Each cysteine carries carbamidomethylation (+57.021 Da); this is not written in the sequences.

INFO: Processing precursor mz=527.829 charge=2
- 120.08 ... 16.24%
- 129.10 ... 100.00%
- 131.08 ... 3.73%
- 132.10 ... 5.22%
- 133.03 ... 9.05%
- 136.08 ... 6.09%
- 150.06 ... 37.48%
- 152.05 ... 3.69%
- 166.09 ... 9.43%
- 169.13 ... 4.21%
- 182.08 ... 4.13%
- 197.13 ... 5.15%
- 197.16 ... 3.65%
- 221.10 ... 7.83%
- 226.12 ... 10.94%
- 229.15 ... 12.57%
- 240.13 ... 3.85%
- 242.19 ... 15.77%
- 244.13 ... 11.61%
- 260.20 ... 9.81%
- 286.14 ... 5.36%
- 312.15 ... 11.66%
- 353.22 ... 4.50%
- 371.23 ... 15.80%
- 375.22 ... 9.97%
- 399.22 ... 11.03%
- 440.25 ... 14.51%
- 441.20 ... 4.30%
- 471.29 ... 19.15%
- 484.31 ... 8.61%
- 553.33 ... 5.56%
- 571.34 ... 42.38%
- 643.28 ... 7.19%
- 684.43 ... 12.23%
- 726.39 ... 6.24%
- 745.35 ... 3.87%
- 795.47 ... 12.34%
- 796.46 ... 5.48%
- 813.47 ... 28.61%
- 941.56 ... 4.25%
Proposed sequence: LKELPVDKL
Confidence: 0.99
PTMs: none
Calculated mass: 1053.6434 Da
Cleavages seen: 7 of 8
Protein match: rRNA methyltransferase 3, mitochondrial (MRM3, Q9HC36)
Species: Homo sapiens
Peak assignments: 132.10: y1 +L, 260.20: y2 +K, 375.22: y3 +D, 571.34: y5 +PV, 684.43: y6 +L, 813.47: y7 +E, 941.56: y8 +K, 471.29: y8^2+, 242.19: b2 +LK, 371.23: b3 +E, 484.31: b4 +L, 553.33: y5-H2O, 353.22: b3-H2O, 312.15: PVD internal, 440.25: PVDK internal

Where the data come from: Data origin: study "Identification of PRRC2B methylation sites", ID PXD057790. organism=Homo sapiens. Recorded for this sample: strain: HEK 293T; extract: chymotrypsin digest. Proteolysis was carried out with chymotrypsin. Peptides were fragmented with HCD and the spectra were recorded on Q Exactive.